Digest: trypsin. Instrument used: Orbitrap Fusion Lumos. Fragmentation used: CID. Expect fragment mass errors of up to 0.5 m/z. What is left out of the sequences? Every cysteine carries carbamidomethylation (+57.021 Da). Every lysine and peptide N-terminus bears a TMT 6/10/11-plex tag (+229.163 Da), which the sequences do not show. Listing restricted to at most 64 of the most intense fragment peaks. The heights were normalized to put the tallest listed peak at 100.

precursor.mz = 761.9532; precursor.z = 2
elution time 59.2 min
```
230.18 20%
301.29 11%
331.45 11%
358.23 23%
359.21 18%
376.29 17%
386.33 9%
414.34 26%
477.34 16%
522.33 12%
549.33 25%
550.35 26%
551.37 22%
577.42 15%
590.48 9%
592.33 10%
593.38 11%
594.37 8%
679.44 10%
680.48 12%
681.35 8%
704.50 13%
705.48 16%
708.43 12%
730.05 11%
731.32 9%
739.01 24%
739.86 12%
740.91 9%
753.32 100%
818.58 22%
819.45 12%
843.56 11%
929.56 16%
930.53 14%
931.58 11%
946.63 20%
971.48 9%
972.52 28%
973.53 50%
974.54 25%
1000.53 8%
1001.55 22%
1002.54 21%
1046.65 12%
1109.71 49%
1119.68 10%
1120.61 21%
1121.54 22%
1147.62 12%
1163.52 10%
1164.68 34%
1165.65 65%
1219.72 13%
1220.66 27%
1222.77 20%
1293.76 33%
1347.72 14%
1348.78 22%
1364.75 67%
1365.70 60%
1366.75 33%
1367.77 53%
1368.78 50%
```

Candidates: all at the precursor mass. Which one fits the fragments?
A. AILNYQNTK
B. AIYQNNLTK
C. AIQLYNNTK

The peptide is AIYQNNLTK (B). Number of matched b and y ions: 8 for A, 14 for B and 10 for C.

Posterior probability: 99%
Peak labels: b1 (301.29), y1 (376.29), a2 (386.33), b2 (414.34), y2 (477.34), a3 (549.33), b3 (577.42), y3 (590.48), y4 (704.50), b4 (705.48), p-H2O²⁺ (753.32), y5 (818.58), y6-NH3 (929.56), y6 (946.63), b7 (1046.65), y7 (1109.71), b8 (1147.62), y8 (1222.77)